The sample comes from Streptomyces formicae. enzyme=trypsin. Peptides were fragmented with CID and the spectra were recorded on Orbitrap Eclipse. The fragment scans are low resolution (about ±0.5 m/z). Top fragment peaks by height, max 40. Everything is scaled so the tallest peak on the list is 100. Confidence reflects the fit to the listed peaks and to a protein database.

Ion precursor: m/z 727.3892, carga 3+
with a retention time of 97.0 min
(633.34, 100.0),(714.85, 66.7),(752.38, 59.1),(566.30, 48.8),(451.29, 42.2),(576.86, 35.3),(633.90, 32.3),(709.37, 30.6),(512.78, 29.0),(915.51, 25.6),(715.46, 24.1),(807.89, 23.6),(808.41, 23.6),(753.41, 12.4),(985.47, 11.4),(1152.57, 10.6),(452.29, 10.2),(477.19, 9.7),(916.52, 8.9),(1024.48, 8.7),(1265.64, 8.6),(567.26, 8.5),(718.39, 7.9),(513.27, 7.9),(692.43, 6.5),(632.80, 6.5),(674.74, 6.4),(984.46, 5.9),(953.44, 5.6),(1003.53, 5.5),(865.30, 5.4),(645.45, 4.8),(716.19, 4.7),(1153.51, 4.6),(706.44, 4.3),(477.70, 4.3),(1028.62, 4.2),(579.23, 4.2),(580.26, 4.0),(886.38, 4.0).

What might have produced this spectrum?
  [+304.2071]-SFGEDLAQLYWDK[+304.2071] (99%)

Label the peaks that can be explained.
  633.34 b9++
  714.85 b10++
  752.38 y3+
  566.30 y2+
  451.29 y1+
  576.86 b8++
  512.78 b7++
  915.51 y4+
  807.89 b11++
  753.41 y3+ isotope
  1152.57 b8+
  452.29 y1+ isotope
  477.19 b6++
  916.52 y4+ isotope
  1024.48 b7+
  1265.64 b9+
  567.26 y2+ isotope
  953.44 b6+
  865.30 b12++
  1153.51 b8+ isotope
  1028.62 y5+

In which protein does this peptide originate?
UDP-glucose 4-epimerase (KY5_1806, A0A291Q5W0), residues 143 to 155.

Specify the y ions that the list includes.
y1, y2, y3, y4 and y5.

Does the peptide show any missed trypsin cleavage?
Missed sites: 0.

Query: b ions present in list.
b6, b7, b8, b9, b10, b11 and b12.